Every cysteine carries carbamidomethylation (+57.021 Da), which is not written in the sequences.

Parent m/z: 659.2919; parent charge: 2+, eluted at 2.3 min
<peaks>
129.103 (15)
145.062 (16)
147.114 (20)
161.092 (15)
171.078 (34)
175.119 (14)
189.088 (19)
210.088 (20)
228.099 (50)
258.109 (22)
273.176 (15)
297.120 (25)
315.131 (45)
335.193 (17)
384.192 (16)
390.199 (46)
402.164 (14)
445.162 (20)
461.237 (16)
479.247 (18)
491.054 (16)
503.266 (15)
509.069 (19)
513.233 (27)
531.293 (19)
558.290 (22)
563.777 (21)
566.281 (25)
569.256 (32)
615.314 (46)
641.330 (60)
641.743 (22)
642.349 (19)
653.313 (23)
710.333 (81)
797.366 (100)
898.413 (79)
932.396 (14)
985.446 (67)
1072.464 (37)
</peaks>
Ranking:
* GSTSSTSGSSGSSTK: very high
Modified residues: none | Chemical formula: C48H84N16O27 | Monoisotopic mass: 1316.5692 Da | Precursor error: +0.0 ppm | Bond coverage: 10 of 14 | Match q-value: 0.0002 | Taxon: Homo sapiens | Observed mass: 1316.569 Da | Order not shown by the fragments: G1-S2, T3-S4, G11-S12, S13-T14
Peak identities:
<peaks>
129.103 (15) y1-H2O
145.062 (16) b2
147.114 (20) y1
161.092 (15) internal ST-CO
171.078 (34) internal ST-H2O
175.119 (14) n/a
189.088 (19) internal ST
210.088 (20) n/a
228.099 (50) b3-H2O
258.109 (22) n/a
273.176 (15) n/a
297.120 (25) n/a
315.131 (45) b4-H2O
335.193 (17) y3
384.192 (16) n/a
390.199 (46) n/a
402.164 (14) b5-H2O
445.162 (20) n/a
461.237 (16) y5-H2O
479.247 (18) y5
491.054 (16) n/a
503.266 (15) n/a
509.069 (19) n/a
513.233 (27) n/a
531.293 (19) n/a
558.290 (22) n/a
563.777 (21) n/a
566.281 (25) y6
569.256 (32) n/a
615.314 (46) n/a
641.330 (60) n/a
641.743 (22) n/a
642.349 (19) n/a
653.313 (23) y7
710.333 (81) y8
797.366 (100) y9
898.413 (79) y10
932.396 (14) n/a
985.446 (67) y11
1072.464 (37) n/a
</peaks>

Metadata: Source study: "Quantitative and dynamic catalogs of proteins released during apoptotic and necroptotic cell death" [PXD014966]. Derived from Homo sapiens. The peptides come from proteins digested with trypsin. The data were collected using HCD fragmentation.